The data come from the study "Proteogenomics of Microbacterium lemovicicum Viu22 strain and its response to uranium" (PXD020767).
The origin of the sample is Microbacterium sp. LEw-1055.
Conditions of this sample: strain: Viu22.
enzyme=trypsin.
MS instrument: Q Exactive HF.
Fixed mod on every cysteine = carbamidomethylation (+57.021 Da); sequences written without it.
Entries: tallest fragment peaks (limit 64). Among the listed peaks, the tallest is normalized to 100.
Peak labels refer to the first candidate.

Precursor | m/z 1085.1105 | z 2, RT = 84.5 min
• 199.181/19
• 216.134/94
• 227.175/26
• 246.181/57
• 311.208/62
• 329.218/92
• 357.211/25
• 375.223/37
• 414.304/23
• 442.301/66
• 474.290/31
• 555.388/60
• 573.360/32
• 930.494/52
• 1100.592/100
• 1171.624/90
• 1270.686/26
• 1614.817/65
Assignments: 246.181: y2 +VK, 375.223: y3 +E, 474.290: y4 +V, 573.360: y5 +V, 930.494: y10, 1100.592: y12 +GL, 1171.624: y13 +A, 1270.686: y14 +V, 1614.817: y17 +TNE, 216.134: b2 +SK, 329.218: b3 +L, 442.301: b4 +I, 555.388: b5 +L, 357.211: y3-H2O, 311.208: b3-H2O, 414.304: a4, 199.181: internal-LI-CO, 227.175: internal-LI
Putative IDs: {"SKLILTNEVAGLGGAGDVVEVK": "99%"}
Monoisotopic mass: 2168.2052 Da; Intensity explained: 100%; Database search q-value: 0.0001; Neutral mass: 2168.206 Da